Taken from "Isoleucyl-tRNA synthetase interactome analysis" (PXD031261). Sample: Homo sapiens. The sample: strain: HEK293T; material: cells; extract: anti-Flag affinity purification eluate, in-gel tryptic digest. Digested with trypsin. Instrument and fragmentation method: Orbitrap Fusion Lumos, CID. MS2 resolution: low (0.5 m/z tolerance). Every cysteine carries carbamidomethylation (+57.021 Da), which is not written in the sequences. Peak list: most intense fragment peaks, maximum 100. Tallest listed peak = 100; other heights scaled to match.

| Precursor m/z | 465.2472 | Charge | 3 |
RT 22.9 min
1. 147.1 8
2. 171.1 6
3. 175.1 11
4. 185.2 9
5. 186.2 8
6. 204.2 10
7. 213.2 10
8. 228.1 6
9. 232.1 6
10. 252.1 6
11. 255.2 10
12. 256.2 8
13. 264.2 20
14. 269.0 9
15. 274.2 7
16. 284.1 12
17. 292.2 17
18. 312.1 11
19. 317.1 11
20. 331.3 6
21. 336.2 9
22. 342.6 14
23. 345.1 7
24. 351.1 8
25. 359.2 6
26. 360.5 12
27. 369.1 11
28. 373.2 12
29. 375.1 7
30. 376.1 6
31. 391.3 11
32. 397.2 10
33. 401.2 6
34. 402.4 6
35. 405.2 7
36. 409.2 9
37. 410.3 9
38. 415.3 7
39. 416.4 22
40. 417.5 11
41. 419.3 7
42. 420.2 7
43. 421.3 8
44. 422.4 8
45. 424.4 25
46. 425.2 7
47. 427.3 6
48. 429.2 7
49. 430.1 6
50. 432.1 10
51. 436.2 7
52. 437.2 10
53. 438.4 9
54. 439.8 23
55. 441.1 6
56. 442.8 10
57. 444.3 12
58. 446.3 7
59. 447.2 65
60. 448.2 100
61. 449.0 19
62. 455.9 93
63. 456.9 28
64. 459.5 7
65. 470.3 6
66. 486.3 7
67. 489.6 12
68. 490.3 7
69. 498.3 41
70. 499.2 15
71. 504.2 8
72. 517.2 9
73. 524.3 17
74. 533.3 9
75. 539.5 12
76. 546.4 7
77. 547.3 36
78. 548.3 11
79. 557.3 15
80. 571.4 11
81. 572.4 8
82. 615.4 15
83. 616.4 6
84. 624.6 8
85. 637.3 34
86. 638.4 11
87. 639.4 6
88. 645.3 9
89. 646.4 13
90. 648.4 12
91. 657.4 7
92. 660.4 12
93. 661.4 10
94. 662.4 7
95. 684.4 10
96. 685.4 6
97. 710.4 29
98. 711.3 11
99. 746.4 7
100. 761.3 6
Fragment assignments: 147.1 is y1+; 185.2 is b3++; 204.2 is y2+; 317.1 is y3+; 342.6 is y6++ or y9+++; 369.1 is b3+; 416.4 is y4+; 424.4 is b7++; 498.3 is b4+; 499.2 is b4+ 13C; 539.5 is b9++; 547.3 is y5+; 548.3 is y5+ 13C; 624.6 is b11++; 684.4 is y6+; 685.4 is y6+ 13C; 710.4 is b6+; 711.3 is b6+ 13C
Potential peptides:
1. (fo)-LRAEPDHMVLGK (0.70)
2. something else (0.30)
Neutral mass: 1392.720 Da